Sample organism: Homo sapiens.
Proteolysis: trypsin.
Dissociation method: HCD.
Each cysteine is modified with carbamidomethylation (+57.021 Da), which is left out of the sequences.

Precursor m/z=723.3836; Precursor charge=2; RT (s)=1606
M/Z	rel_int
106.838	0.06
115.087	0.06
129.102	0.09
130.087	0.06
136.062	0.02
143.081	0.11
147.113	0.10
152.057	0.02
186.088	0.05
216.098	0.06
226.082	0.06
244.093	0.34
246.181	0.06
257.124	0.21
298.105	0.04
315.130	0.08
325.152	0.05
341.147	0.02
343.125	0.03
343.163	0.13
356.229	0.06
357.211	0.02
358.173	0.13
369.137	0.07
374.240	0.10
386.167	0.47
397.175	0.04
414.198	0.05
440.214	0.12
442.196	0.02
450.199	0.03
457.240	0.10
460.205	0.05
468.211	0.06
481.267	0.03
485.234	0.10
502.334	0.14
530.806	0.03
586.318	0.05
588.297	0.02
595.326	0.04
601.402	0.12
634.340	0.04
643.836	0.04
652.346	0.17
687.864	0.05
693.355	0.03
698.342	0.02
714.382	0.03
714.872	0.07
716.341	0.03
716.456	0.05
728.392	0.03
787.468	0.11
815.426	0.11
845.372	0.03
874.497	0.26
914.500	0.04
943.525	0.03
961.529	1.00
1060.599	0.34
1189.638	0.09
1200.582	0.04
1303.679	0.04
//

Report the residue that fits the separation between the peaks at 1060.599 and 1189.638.
Between the peaks lies a gap of 129.039, matching glutamate (E), for which the residue mass is 129.043.

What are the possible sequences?
AANEVSSADVKQVK (confidence 99%)

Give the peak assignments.
a2 = 115.087; y1-H2O = 129.102; y1-NH3 = 130.087; b2 = 143.081; y1 = 147.113; internal AN = 186.088; internal NE-CO = 216.098; internal NE-H2O = 226.082; internal NE = 244.093; y2 = 246.181; b3 = 257.124; internal ANE = 315.130; internal NEV-H2O = 325.152; internal NEV = 343.163; y3-H2O = 356.229; y3-NH3 = 357.211; a4 = 358.173; b4-NH3 = 369.137; y3 = 374.240; b4 = 386.167; internal ANEV = 414.198; a5 = 457.240; b5-NH3 = 468.211; y9++ = 481.267; b5 = 485.234; y4 = 502.334; y10++ = 530.806; y11-H2O++ = 586.318; y11++ = 595.326; y5 = 601.402; y12-NH3++ = 643.836; y12++ = 652.346; y13++ = 687.864; precursor-H2O++ = 714.382; precursor-NH3++ = 714.872; y7 = 787.468; y8 = 874.497; y9-H2O = 943.525; y9 = 961.529; y10 = 1060.599; y11 = 1189.638; b12 = 1200.582; y12 = 1303.679